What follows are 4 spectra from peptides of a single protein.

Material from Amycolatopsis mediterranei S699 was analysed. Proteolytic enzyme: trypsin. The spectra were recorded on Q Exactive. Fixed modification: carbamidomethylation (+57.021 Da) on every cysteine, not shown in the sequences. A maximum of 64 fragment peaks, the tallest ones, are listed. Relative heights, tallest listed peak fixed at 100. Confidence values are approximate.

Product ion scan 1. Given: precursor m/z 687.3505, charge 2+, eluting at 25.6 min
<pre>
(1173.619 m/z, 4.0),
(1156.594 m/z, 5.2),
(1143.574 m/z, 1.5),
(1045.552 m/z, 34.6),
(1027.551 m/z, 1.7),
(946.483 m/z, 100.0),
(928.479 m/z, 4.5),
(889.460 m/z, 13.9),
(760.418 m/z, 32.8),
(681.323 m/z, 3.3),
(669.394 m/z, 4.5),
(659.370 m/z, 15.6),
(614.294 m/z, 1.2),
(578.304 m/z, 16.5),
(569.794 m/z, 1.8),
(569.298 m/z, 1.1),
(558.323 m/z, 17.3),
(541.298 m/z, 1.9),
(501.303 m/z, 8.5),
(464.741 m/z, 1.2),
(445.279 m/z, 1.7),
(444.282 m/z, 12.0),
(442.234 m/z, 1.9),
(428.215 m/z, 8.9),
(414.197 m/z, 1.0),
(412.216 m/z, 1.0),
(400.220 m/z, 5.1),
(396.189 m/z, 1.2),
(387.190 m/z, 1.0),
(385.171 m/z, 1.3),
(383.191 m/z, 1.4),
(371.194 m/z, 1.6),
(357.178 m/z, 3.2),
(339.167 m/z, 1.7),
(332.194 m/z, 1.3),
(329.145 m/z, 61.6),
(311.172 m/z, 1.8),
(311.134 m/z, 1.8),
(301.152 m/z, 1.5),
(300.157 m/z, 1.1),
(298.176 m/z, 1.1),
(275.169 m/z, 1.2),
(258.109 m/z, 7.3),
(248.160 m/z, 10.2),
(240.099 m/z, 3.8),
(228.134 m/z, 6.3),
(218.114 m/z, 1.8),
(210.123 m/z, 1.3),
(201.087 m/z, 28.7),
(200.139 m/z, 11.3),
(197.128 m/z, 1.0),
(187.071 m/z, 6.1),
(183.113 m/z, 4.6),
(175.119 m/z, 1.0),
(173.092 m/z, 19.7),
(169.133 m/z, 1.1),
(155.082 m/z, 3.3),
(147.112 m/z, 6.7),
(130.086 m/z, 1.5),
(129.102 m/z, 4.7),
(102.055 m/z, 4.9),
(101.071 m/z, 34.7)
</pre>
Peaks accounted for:
101.071 imm Q
102.055 imm E
129.102 y(1)-H2O
130.086 y(1)-NH3
147.112 y(1)
155.082 int. GP
169.133 int. PV-CO
173.092 a(2)
187.071 int. GE
197.128 int. PV
200.139 int. QV-CO
201.087 b(2)
228.134 int. QV
240.099 int. EQ-H2O
248.160 y(2)
258.109 int. EQ
298.176 int. PVT
301.152 a(3)
311.134 b(3)-H2O
311.172 int. GGPV
329.145 b(3)
339.167 int. EQV-H2O
357.178 int. EQV
387.190 int. VGET
400.220 a(4)
414.197 int. EQVG
428.215 b(4)
444.282 y(4)
464.741 y(10)-H2O²⁺
501.303 y(5)
541.298 y(6)-NH3
558.323 y(6)
578.304 y(12)-H2O²⁺
659.370 y(7)
760.418 y(8)
889.460 y(9)
928.479 y(10)-H2O
946.483 y(10)
1045.552 y(11)
1173.619 y(12)
Ranking:
1) AEQVGETTGGPVTK | confident, 99%

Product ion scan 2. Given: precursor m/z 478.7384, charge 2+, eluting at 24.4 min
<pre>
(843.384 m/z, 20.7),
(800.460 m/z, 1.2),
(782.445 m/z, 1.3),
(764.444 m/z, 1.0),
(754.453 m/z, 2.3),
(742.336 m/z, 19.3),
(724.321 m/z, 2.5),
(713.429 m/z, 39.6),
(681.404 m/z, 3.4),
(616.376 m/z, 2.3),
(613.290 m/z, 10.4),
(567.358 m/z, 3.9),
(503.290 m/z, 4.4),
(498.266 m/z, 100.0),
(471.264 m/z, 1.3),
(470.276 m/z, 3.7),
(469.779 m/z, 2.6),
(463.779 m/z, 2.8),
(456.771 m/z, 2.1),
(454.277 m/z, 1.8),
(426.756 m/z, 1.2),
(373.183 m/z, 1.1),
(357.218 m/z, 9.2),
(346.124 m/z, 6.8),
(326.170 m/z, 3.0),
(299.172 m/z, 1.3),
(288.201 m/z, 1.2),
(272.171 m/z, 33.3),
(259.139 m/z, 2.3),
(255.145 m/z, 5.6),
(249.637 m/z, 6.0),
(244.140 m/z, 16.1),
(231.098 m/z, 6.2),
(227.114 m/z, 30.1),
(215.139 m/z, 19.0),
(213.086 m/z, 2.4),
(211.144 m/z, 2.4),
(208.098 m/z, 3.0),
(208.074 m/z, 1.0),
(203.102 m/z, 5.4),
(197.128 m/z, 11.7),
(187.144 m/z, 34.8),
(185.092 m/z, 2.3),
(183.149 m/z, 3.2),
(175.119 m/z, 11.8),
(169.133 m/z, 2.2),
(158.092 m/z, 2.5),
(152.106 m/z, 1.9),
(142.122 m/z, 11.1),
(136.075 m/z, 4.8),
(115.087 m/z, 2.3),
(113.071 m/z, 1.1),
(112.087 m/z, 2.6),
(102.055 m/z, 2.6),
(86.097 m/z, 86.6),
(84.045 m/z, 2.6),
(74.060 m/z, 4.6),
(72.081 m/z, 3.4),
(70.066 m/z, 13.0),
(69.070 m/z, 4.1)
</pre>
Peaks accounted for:
70.066 imm P
74.060 imm T
84.045 imm E-H2O
86.097 imm L/I
102.055 imm E
112.087 imm R-NH3
158.092 y(1)-NH3
175.119 y(1)
185.092 int. DP-CO
187.144 a(2)
197.128 b(2)-H2O
203.102 int. TE-CO
213.086 int. DP
215.139 b(2)
231.098 int. TE
249.637 y(4)²⁺
255.145 y(2)-NH3
272.171 y(2)
326.170 b(3)-H2O
346.124 int. TED
498.266 y(4)
613.290 y(5)
724.321 y(6)-H2O
742.336 y(6)
843.384 y(7)
Ranking:
1) ITEDPEPR | confident, 99%
Further peaks fit a co-eluting peptide: SRPIINTR/2 at m/z 478.79, with b(2) 244.140, b(4) 454.277, y(4) 503.290, b(5) 567.358, y(5) 616.376, b(6) 681.404, y(6) 713.429

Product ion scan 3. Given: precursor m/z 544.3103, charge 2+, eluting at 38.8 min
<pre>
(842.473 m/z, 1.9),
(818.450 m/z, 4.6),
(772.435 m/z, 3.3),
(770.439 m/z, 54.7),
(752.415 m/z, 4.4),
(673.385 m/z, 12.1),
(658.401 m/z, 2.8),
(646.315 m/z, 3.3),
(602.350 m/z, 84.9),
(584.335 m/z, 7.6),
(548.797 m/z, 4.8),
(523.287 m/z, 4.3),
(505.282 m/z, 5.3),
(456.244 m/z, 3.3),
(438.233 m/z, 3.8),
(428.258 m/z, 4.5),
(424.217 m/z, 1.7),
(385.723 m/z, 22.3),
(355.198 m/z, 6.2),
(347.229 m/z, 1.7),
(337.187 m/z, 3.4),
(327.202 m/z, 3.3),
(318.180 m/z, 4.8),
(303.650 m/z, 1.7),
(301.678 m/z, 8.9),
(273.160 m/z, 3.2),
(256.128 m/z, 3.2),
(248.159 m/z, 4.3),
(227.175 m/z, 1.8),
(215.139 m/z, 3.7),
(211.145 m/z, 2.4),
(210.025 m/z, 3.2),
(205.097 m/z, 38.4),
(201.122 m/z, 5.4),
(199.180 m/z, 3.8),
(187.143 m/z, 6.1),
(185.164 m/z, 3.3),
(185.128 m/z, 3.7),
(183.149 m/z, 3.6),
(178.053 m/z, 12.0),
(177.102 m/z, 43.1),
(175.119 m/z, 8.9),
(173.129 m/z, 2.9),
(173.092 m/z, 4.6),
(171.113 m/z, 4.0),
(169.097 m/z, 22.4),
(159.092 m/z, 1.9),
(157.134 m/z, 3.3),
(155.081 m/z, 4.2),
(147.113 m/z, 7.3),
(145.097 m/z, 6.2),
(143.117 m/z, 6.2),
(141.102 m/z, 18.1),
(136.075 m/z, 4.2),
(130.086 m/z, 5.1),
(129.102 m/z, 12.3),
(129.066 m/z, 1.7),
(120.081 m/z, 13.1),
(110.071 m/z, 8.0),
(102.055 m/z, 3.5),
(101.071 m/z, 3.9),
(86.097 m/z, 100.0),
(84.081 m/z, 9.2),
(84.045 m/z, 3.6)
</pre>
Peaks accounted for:
84.081 imm K-NH3
86.097 imm L/I
120.081 imm F
129.102 y(1)-H2O
130.086 y(1)-NH3
141.102 int. PA-CO
147.113 y(1)
155.081 int. PG
169.097 int. PA
173.129 int. TV-CO
177.102 a(2)
183.149 int. LP-CO
201.122 int. TV
205.097 b(2)
211.145 int. LP
248.159 y(2)
256.128 int. PGT
301.678 y(6)²⁺
318.180 b(3)
347.229 y(3)
355.198 int. PGTV
385.723 y(8)²⁺
424.217 int. PAPGT
456.244 int. PGTVT
523.287 int. PAPGTV
584.335 y(6)-H2O
602.350 y(6)
673.385 y(7)
770.439 y(8)
Ranking:
1) GFLPAPGTVTK | confident, 99%

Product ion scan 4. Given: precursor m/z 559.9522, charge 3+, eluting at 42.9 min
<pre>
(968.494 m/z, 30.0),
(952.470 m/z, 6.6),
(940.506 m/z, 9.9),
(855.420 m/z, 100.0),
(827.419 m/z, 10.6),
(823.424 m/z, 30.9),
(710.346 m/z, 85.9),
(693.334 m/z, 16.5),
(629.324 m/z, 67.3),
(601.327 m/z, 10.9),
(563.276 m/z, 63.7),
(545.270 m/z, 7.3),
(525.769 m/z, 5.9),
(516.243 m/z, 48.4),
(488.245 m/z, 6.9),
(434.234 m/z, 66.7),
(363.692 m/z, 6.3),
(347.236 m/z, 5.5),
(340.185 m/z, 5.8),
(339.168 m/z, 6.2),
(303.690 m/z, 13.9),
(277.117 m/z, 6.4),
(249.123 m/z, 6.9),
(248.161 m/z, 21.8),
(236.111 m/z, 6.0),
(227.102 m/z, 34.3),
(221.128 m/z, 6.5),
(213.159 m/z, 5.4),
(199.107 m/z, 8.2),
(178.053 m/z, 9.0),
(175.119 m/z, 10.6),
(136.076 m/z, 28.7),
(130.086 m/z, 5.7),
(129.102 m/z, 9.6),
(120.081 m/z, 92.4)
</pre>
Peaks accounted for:
120.081 imm F
175.119 y(1)
199.107 int. PE-CO
227.102 int. PE
249.123 int. FE-CO
277.117 int. FE
340.185 int. EIP
363.692 b(6)²⁺
434.234 y(4)
488.245 a(4)
516.243 b(4)
545.270 y(5)-H2O
563.276 y(5)
601.327 a(5)
629.324 b(5)
710.346 y(6)
823.424 y(7)
827.419 a(7)
855.420 b(7)
940.506 a(8)
952.470 y(8)
968.494 b(8)
Ranking:
1) TREEIPELFESATR | confident, 99%

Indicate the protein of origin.
Biotin-dependent acyl-coenzyme A carboxylase alpha3 subunit (RAM_04760, A0A9R0U6B7).

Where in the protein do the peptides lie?
AEQVGETTGGPVTK (2-15), TREEIPELFESATR (184-197), ITEDPEPR (334-341), GFLPAPGTVTK (357-367).

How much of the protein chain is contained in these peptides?
47/599 residues (8%).